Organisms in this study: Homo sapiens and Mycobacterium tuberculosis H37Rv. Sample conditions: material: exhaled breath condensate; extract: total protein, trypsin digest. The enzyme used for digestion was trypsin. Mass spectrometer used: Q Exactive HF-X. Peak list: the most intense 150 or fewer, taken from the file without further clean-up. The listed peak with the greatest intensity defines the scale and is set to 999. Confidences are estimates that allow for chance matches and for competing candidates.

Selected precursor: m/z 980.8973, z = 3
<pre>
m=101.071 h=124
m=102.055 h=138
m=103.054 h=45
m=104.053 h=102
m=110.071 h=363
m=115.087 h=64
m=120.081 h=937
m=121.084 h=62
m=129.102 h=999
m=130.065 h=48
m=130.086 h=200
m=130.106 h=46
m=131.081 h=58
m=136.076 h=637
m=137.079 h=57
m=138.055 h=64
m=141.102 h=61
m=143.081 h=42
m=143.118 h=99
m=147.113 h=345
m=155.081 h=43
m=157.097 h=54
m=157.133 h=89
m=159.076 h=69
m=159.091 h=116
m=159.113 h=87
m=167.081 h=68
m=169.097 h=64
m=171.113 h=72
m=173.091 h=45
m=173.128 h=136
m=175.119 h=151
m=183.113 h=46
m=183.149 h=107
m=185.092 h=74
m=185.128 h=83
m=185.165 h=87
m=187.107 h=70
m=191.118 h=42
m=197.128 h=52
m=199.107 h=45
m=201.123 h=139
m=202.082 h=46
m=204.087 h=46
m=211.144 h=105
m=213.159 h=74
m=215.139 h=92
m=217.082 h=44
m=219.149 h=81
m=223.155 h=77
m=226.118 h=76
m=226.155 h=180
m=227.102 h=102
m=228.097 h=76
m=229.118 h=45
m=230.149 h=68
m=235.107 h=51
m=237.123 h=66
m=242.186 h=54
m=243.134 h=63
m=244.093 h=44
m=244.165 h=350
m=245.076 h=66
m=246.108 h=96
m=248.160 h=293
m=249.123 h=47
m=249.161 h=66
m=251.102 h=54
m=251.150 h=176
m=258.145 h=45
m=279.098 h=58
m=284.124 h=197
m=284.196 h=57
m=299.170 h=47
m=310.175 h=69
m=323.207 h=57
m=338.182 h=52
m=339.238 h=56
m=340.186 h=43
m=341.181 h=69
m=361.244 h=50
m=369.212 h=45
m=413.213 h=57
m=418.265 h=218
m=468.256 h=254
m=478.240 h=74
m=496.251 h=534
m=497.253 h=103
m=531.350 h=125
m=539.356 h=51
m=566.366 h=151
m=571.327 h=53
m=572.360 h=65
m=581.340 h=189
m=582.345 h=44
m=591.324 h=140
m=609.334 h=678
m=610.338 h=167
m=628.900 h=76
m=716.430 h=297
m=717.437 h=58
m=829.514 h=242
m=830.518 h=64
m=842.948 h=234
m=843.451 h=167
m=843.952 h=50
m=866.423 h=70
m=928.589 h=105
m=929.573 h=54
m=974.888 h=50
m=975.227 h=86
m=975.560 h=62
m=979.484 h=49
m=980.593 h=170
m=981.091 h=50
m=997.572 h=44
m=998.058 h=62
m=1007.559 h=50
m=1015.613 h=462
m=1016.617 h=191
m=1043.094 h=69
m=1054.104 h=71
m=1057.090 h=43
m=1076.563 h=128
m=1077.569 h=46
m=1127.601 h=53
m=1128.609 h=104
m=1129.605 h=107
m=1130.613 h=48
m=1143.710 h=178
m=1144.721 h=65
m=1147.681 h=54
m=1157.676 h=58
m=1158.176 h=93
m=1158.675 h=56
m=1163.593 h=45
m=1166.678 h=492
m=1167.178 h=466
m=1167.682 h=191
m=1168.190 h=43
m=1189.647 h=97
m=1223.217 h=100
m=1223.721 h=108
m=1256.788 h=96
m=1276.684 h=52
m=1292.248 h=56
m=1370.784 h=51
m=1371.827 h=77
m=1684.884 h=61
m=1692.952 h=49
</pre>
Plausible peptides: {"SASLHLPKLSITGTYDLKSVLGQLGITK": 0.99}
PTMs: none
Theoretical neutral mass: 2939.6696 Da
Precursor mass error: +0.2 ppm
Share of listed intensity explained: 68%
Cleavages seen: 19 of 27
Source protein: Alpha-1-antitrypsin (SERPINA1, P01009)
Protein positions: 307-334
Organism: Homo sapiens
Observed mass: 2939.670 Da
Stretches of unproven order: S1-A2, L4-H5, P7-K8, L9-I11, G13-Y15, G22-Q23
Marked peaks: 129.10 (y1-H2O) | 609.33 (b6) | 136.08 (Imm-Y) | 496.25 (b5) | 1166.68 (y22++) | 1167.18 (y22++ 13C) | 1015.61 (y10) | 110.07 (Imm-H) | 147.11 (y1) | 716.43 (y7) | 248.16 (y2) | 468.26 (a5) | 829.51 (y8) | 842.95 (b16++) | 418.27 (y4) | 130.09 (y1-NH3) | 1016.62 (y10 13C) | 1167.68 (y22++ 13C2) | 581.34 (a6) | 226.16 (int PK) | 1143.71 (y11) | 251.15 (int LH) | 843.45 (b16++ 13C) | 610.34 (b6 13C) | 591.32 (b6-H2O) | 201.12 (y4-NH3++) | 531.35 (y5) | 101.07 (Imm-Q) | 1223.72 (y23++ 13C) | 183.15 (int LP-CO) | 211.14 (int LP) | 928.59 (y9) | 497.25 (b5 13C) | 1223.22 (y23++) | 143.12 (int LG-CO) | 1256.79 (y12) | 246.11 (b3) | 1158.18 (y22-H2O++ 13C) | 215.14 (int IT) | 159.11 (int SV-CO) | 185.17 (int VL-CO) | 975.23 (precursor-H2O+++ 13C) | 1371.83 (y13) | 223.16 (int LH-CO) | 628.90 (y12++) | 228.10 (b3-H2O) | 213.16 (int VL) | 478.24 (b5-H2O) | 171.11 (int LG) | 1054.10 (y20++) | 187.11 (int SV) | 159.08 (b2) | 341.18 (b4-H2O) | 230.15 (y2-H2O) | 249.16 (y2 13C) | 572.36 (y11++) | 1144.72 (y11 13C) | 169.10 (int SV-H2O) | 830.52 (y8 13C) | 975.56 (precursor-H2O+++ 13C2) | 1684.88 (b16) | 131.08 (a2) | 279.10 (int YD) | 717.44 (y7 13C) | 1157.68 (y22-H2O++) | 284.20 (int LGI) | 137.08 (Imm-Y 13C) | 1158.68 (y22-H2O++ 13C2) | 339.24 (int LPK) | 242.19 (int KL) | 251.10 (int YD-CO) | 1147.68 (b11) | 338.18 (int SLH) | 197.13 (int IT-H2O) | 539.36 (int PKLSI) | 843.95 (b16++ 13C2) | 974.89 (precursor-H2O+++) | 361.24 (y3) | 1692.95 (y16) | 299.17 (int LGQ) | 130.11 (y1-H2O 13C) | 229.12 (int DL) | 582.35 (a6 13C) | 1168.19 (y22++ 13C3)